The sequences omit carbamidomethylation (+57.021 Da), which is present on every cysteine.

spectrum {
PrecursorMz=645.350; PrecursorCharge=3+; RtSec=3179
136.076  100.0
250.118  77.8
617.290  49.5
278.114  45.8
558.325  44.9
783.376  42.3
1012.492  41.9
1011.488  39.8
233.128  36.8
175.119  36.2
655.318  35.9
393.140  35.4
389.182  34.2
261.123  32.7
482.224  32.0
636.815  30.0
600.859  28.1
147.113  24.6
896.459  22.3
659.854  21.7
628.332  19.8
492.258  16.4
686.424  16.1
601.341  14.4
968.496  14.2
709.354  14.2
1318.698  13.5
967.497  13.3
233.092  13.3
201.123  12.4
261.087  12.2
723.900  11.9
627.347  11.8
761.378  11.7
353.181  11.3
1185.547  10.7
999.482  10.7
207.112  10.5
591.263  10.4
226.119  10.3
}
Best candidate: (+26.02)-YAQVKPDGTYVKPLSNK
Estimated confidence: 35%
Other possibilities: none found
Peaks accounted for:
147.113,y1
558.325,y5
686.424,y6
1318.698,y12
659.854,y12^2
723.900,y13^2
261.123,b2
389.182,b3
233.128,a2
136.076,imm(Y)

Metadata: The biological source of the sample is Mus musculus. Recorded for this sample: strain: C57BL/6; material: jejunum enterocytes. Proteolytic enzyme: trypsin. Fragmentation was carried out by HCD.